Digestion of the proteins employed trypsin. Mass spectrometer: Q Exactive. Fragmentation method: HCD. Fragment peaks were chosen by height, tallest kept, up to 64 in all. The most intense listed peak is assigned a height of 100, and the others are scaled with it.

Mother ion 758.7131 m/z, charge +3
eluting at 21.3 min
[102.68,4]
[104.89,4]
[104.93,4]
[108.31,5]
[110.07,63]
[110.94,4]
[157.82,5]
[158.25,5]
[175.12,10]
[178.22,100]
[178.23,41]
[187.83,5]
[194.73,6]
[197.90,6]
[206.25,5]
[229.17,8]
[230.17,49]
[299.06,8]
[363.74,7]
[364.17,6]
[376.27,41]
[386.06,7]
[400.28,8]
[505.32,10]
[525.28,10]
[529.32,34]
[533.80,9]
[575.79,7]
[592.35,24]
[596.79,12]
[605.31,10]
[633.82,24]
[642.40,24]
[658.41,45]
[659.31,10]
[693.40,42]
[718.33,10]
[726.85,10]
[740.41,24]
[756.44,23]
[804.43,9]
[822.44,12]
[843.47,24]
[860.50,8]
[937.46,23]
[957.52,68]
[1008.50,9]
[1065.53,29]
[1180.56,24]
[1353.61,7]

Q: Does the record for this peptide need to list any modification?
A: Yes, the following: acetylation on the N-terminus, a TMT 6/10/11-plex tag on K1 and a TMT 6/10/11-plex tag on K16.

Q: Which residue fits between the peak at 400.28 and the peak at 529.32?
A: Observed 129.04, residue mass 129.04, matched to glutamate (E).

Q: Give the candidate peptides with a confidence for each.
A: [+42.0106]-K[+229.1629]ELNSNHDGADETSEK[+229.1629] - 0.99

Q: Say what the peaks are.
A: 957.52: b6+ | 110.07: imm(H) | 230.17: tag ion | 693.40: y4+ | 376.27: y1+ | 529.32: b2+ | 1065.53: y8+ | 843.47: b5+ | 1180.56: y9+ | 592.35: y3+ | 633.82: b9++ | 642.40: b3+ | 756.44: b4+ | 937.46: y6+ | 822.44: y5+ | 596.79: b8-NH3++ | 505.32: y2+ | 726.85: b11++ | 605.31: b8++ | 659.31: y10++ | 718.33: b11-NH3++ | 1008.50: y7+ | 804.43: y5-H2O+ | 400.28: b1+

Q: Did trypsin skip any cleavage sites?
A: 1 skipped, after K1.